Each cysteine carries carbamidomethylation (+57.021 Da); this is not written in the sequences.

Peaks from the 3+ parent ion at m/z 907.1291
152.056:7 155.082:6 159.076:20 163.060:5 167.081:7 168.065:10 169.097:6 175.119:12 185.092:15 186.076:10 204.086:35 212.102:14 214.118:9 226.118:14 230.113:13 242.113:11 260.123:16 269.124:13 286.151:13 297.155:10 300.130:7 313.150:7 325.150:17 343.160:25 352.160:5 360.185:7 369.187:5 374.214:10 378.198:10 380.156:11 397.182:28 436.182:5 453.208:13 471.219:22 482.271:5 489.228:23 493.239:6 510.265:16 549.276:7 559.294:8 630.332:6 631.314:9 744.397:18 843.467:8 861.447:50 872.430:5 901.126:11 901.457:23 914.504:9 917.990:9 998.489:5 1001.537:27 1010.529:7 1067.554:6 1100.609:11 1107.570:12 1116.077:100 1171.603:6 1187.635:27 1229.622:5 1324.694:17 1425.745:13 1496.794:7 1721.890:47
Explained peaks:
175.12	y1
374.21	y3
631.31	y5
744.40	y6
843.47	y7
914.50	y8
1001.54	y9
1100.61	y10
1187.64	y11
1324.69	y12
1425.75	y13
1721.89	y16
861.45	y16^2
917.99	y17^2
1010.53	y19^2
1067.55	y20^2
1116.08	y21^2
159.08	b2
260.12	b3
489.23	b5
998.49	b10
286.15	y2-NH3
1107.57	y21-NH3^2
1171.60	y22-NH3^2
242.11	b3-H2O
343.16	b4-H2O
471.22	b5-H2O
901.13	p-H2O^3
901.46	p-NH3^3
212.10	int(PN)
226.12	int(QP)
230.11	int(TQ)
269.12	int(PNG)
297.16	int(PQA)
300.13	int(NGQ)
397.18	int(QPNG)
510.27	int(PNGQI)
Leading candidate: TGTTQPNGQIPQATHSVSAVLQEAQR
Certainty: high
Calculated monoisotopic mass: 2718.3685 Da
Precursor mass error: -1.1 ppm
Explained intensity: 74%
Backbone bonds with an ion: 18 of 25
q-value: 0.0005
Observed mass: 2718.365 Da

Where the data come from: The sample was digested using trypsin. For these spectra the fragmentation method was HCD.